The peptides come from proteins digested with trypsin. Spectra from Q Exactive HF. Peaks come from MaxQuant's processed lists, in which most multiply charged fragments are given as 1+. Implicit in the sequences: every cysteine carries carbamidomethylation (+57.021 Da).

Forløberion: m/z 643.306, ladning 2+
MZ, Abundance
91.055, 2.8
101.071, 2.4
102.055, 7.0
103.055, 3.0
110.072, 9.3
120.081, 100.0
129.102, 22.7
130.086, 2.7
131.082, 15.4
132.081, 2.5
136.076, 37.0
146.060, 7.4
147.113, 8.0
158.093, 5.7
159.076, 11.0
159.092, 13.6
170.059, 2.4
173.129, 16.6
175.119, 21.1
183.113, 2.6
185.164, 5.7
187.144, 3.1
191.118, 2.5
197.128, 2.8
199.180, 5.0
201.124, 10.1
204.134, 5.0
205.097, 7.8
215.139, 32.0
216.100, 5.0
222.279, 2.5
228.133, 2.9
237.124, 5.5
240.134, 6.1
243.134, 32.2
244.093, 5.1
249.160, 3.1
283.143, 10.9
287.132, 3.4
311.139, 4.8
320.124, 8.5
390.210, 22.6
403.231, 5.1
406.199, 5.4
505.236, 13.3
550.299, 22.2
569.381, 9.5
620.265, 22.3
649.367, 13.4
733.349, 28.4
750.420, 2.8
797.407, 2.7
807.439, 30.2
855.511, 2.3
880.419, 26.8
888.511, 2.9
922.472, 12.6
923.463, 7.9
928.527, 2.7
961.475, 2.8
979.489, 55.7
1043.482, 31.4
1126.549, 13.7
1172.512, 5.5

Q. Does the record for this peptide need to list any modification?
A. No reportable modification.

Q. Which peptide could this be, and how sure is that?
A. {"IEYFLDDGASR": 0.99}

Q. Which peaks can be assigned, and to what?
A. 102.055 is immonium E; 120.081 is immonium F; 131.082 is AS-CO internal; 136.076 is immonium Y; 158.093 is y1-NH3; 159.076 is AS internal; 175.119 is y1; 215.139 is a2; 216.100 is GAS internal; 243.134 is b2; 244.093 is DGA internal; 283.143 is YF-CO internal; 311.139 is YF internal; 390.210 is y4; 406.199 is b3; 505.236 is y5; 620.265 is y6; 733.349 is y7; 880.419 is y8; 1043.482 is y9; 1172.512 is y10

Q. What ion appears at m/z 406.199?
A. m/z 406.199 is due to b3, that is, the first 3 residues (IEY), charge 1+.

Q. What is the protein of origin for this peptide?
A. Cupin type-2 domain-containing protein (BJF96_g7745, A0A2J8BW10), residues 118 to 128.

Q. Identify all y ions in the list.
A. y1, y4, y5, y6, y7, y8, y9 and y10.